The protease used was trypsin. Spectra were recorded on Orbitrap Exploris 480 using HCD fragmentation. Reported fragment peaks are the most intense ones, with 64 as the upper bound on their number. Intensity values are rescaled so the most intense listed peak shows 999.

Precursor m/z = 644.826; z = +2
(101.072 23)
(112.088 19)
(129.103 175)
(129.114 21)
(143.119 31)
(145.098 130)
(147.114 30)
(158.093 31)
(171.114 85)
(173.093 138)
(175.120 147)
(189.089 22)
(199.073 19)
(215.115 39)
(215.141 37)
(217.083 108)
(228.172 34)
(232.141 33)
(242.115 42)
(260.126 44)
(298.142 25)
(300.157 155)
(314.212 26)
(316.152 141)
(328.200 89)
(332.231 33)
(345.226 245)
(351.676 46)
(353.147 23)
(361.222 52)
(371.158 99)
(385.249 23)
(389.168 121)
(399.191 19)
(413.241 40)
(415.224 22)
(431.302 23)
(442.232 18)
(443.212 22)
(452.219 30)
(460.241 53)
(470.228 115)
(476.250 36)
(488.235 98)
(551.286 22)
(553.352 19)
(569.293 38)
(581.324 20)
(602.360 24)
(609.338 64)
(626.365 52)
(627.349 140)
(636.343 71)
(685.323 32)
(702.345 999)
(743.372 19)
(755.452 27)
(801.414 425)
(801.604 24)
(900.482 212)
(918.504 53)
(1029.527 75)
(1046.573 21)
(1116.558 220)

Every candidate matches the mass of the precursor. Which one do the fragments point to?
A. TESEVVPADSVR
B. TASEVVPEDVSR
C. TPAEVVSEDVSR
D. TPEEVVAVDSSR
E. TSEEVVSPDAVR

TASEVVPEDVSR, option B. The b and y ions that match come to 3 for A, 13 for B, 4 for C, 1 for D and 3 for E.

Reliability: 99%
Peak assignments: 175.12 [y1 +R], 361.22 [y3 +VS], 476.25 [y4 +D], 702.35 [y6 +PE], 351.68 [y6++], 801.41 [y7 +V], 900.48 [y8 +V], 1029.53 [y9 +E], 1116.56 [y10 +S], 173.09 [b2 +TA], 260.13 [b3 +S], 389.17 [b4 +E], 488.24 [b5 +V], 158.09 [y1-NH3], 685.32 [y6-NH3], 442.23 [y8-NH3++], 242.12 [b3-H2O], 371.16 [b4-H2O], 470.23 [b5-H2O], 569.29 [b6-H2O], 145.10 [a2], 460.24 [a5], 189.09 [internal SE-CO], 199.07 [internal SE-H2O], 217.08 [internal SE], 298.14 [internal SEV-H2O], 316.15 [internal SEV], 415.22 [internal SEVV], 112.09 [imm R-NH3], 129.11 [imm R]